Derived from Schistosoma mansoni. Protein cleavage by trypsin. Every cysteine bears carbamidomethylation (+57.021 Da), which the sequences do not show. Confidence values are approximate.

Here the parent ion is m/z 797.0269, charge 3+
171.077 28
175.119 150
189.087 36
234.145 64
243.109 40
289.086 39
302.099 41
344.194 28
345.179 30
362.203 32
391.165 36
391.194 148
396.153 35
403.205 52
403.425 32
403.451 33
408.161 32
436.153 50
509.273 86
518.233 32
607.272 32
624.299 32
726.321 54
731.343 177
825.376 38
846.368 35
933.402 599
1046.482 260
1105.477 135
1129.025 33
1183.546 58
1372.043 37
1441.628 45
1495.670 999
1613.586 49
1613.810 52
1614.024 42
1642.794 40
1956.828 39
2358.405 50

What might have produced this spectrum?
STNQQEFLEEHISDNVDNNR, probability 99%

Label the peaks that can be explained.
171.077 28 b2-H2O
175.119 150 y1
189.087 36 b2
234.145 64 ?
243.109 40 ?
289.086 39 ?
302.099 41 ?
344.194 28 ?
345.179 30 ?
362.203 32 ?
391.165 36 ?
391.194 148 ?
396.153 35 internal-EEH
403.205 52 y3
403.425 32 ?
403.451 33 ?
408.161 32 ?
436.153 50 ?
509.273 86 ?
518.233 32 y4
607.272 32 ?
624.299 32 ?
726.321 54 ?
731.343 177 y6
825.376 38 ?
846.368 35 y7
933.402 599 y8
1046.482 260 y9
1105.477 135 ?
1129.025 33 ?
1183.546 58 y10
1372.043 37 ?
1441.628 45 y12
1495.670 999 ?
1613.586 49 ?
1613.810 52 ?
1614.024 42 ?
1642.794 40 ?
1956.828 39 ?
2358.405 50 ?

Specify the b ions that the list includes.
b2.